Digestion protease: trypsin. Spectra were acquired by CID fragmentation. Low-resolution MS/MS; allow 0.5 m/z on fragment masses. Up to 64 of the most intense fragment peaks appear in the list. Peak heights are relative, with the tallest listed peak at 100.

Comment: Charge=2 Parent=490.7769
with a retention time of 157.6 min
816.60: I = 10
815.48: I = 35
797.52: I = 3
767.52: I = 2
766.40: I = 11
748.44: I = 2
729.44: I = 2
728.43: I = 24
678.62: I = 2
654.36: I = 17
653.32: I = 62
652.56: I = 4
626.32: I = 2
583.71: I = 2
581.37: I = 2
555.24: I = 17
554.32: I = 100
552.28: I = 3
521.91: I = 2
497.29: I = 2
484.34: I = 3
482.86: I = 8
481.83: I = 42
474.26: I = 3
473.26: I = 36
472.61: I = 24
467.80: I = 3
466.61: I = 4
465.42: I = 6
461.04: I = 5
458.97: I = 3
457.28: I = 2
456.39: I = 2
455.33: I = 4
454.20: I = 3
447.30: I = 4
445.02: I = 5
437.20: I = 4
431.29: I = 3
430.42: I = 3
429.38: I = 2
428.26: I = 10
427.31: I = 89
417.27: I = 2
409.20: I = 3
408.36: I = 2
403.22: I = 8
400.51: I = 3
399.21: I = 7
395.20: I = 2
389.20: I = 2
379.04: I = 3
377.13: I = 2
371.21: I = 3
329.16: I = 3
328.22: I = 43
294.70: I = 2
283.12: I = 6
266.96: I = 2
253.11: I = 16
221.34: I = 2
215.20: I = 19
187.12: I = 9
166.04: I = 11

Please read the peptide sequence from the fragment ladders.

The precursor at m/z 490.7769, charge 2+, has a neutral mass of 979.539 Da.

Start at 19.018 (water plus a proton) and follow the y series from the C-terminus:
y1 166.04: +147.02 = F
y2 253.11: +87.07 = S
y4 497.29: +244.18 = perhaps D + E, or F + P, or L/I + M, or M(+15.99) + P (order unknown)
y5 554.32: +57.03 = G
y6 653.32: +99.00 = V
y7 766.40: +113.08 = L/I
End of the y ladder to MH+: 214.15 = perhaps D + V, or L/I + T (order unknown)

From a start of one proton (1.007), the b ions read from the N-terminal end:
b2 215.20: +214.19 = perhaps D + V, or L/I + T (order unknown)
b3 328.22: +113.02 = L/I
b4 427.31: +99.09 = V
b5 484.34: +57.03 = G
b6 581.37: +97.03 = P
b7 728.43: +147.06 = F
b8 815.48: +87.05 = S
(MH+ - H2O) less the final b ion: 147.06 = F

What the steps support is <214.19>LVGPFSF; they leave the rest open. L is written for L/I.

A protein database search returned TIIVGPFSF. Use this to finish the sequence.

The gap of 214.19 is TI, calculated 214.132.
Peptide mass: 979.538 Da (calculated).

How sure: 99%
What each peak is: 166.04 y1, 187.12 a2, 215.20 b2, 253.11 y2, 328.22 b3, 409.20 b4-H2O, 427.31 b4, 428.26 b4 isotope, 481.83 precursor-H2O^2, 484.34 b5, 497.29 y4, 554.32 y5, 555.24 y5 isotope, 581.37 b6, 653.32 y6, 654.36 y6 isotope, 728.43 b7, 729.44 b7 isotope, 748.44 y7-H2O, 766.40 y7, 767.52 y7 isotope, 797.52 b8-H2O, 815.48 b8, 816.60 b8 isotope